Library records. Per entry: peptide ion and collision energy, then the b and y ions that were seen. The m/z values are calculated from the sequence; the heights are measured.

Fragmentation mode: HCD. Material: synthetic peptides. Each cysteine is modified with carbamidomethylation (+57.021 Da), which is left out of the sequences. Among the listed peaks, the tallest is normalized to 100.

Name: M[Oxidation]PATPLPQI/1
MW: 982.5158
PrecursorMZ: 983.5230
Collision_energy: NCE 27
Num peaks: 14
245.095 10 b2
260.160 1 y2
316.133 7 b3
357.213 100 y3
417.180 32 b4
470.297 3 y4
514.233 3 b5
567.350 68 y5
627.317 55 b6
668.398 16 y6
724.370 1 b7
739.435 1 y7
836.488 3 y8
852.428 6 b8

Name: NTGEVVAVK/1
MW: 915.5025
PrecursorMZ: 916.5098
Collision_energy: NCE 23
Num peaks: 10
317.218 34 y3
402.162 12 b4
416.287 32 y4
501.230 29 b5
515.355 21 y5
600.299 45 b6
671.336 79 b7
701.419 14 y7
770.404 100 b8
802.467 6 y8

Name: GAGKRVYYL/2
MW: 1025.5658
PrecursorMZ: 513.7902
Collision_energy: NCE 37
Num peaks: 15
129.066 43 b2
132.102 70 y1
186.087 8 b3
295.165 50 y2
366.711 22 b7(2+)
448.243 20 b8(2+)
449.761 20 y7(2+)
470.283 45 b5
485.279 8 y8(2+)
569.352 30 b6
713.398 32 y5
732.415 100 b7
841.493 18 y6
895.478 40 b8
898.515 98 y7

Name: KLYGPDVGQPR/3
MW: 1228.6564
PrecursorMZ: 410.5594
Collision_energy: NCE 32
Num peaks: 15
136.589 2 y2(2+)
175.119 12 y1
242.186 3 b2
272.172 34 y2
278.664 1 y5(2+)
384.704 1 y7(2+)
400.230 11 y3
405.250 8 b3
457.252 100 y4
462.271 24 b4
556.320 18 y5
671.347 14 y6
674.351 53 b6
773.419 2 b7
830.441 1 b8

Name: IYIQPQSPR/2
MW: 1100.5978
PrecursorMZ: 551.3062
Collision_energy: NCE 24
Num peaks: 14
272.172 3 y2
277.155 63 b2
292.661 4 y5(2+)
356.690 3 y6(2+)
359.204 4 y3
390.239 15 b3
413.233 13 y7(2+)
487.262 1 y4
494.764 7 y8(2+)
518.297 10 b4
584.315 100 y5
712.374 37 y6
825.458 47 y7
988.521 6 y8

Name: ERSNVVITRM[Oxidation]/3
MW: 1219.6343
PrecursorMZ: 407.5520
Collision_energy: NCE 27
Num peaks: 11
166.053 1 y1
244.117 1 b4(2+)
268.647 4 y4(2+)
293.651 3 b5(2+)
322.154 2 y2
423.202 29 y3
487.226 50 b4
536.286 97 y4
586.294 100 b5
635.354 20 y5
685.363 15 b6

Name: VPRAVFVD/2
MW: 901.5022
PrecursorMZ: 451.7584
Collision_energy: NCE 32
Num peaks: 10
134.045 13 y1
233.113 10 y2
262.171 1 b5(2+)
353.230 2 b3
424.267 6 b4
523.335 25 b5
670.404 100 b6
706.388 1 y6
769.472 7 b7
803.441 9 y7

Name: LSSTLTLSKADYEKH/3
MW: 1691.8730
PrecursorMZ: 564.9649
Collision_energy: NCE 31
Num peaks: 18
156.077 100 y1
201.123 13 b2
284.172 5 y2
489.238 2 y8(2+)
545.780 3 y9(2+)
559.309 2 b11(2+)
576.278 4 y4
596.304 9 y10(2+)
652.846 7 y11(2+)
691.305 2 y5
703.370 4 y12(2+)
746.886 12 y13(2+)
762.342 5 y6
769.409 3 b14(2+)
790.402 19 y14(2+)
890.437 3 y7
977.469 5 y8
1090.553 2 y9

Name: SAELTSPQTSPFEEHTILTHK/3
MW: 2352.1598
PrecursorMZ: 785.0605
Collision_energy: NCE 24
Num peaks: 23
159.076 15 b2
284.172 2 y2
288.119 34 b3
385.219 3 y3
401.203 11 b4
498.303 2 y4
502.251 9 b5
589.283 5 b6
676.354 6 y11(2+)
712.435 1 y6
719.870 4 y12(2+)
770.394 6 y13(2+)
834.423 3 y14(2+)
849.494 2 y7
882.949 100 y15(2+)
926.465 55 y16(2+)
976.989 47 y17(2+)
978.537 1 y8
1033.531 15 y18(2+)
1098.053 6 y19(2+)
1351.700 6 y11
1438.733 2 y12
1539.780 1 y13

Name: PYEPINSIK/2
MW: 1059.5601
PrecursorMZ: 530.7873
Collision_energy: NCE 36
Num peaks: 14
147.113 17 y1
260.197 6 y2
261.123 64 b2
336.208 4 y6(2+)
347.229 16 y3
390.166 30 b3
461.272 32 y4
487.219 4 b4
574.356 8 y5
600.303 6 b5
671.409 100 y6
714.346 3 b6
800.451 33 y7
963.515 34 y8

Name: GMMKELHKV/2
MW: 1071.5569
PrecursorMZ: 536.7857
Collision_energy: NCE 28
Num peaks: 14
189.069 11 b2
246.181 30 y2
377.235 8 y6(2+)
383.240 11 y3
442.755 26 y7(2+)
478.246 100 b8(2+)
496.324 11 y4
508.275 15 y8(2+)
577.247 8 b5
625.367 14 y5
690.331 9 b6
753.462 23 y6
827.390 44 b7
884.502 22 y7

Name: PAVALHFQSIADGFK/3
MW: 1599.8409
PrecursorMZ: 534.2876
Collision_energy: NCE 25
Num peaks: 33
147.113 7 y1
169.097 33 b2
268.166 8 b3
294.181 2 y2
295.176 19 b6(2+)
339.203 5 b4
351.203 23 y3
368.711 9 b7(2+)
432.740 10 b8(2+)
452.287 6 b5
466.230 3 y4
476.256 7 b9(2+)
506.759 7 y9(2+)
532.798 2 b10(2+)
537.267 8 y5
568.317 3 b11(2+)
575.288 15 y10(2+)
589.346 12 b6
625.830 13 b12(2+)
631.830 11 y11(2+)
650.351 5 y6
654.341 5 b13(2+)
667.349 29 y12(2+)
716.883 100 y13(2+)
736.414 2 b7
737.383 21 y7
752.401 78 y14(2+)
864.473 1 b8
865.441 12 y8
951.505 2 b9
1012.510 12 y9
1149.569 3 y10
1307.674 1 b13

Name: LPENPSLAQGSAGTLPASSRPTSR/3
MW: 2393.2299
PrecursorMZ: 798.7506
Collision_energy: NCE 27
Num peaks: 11
211.144 11 b2
340.187 11 b3
454.230 28 b4
722.879 22 y15(2+)
786.908 33 y16(2+)
822.436 56 b8
878.969 11 y18(2+)
922.485 11 y19(2+)
971.011 100 y20(2+)
1028.032 28 y21(2+)
1092.554 28 y22(2+)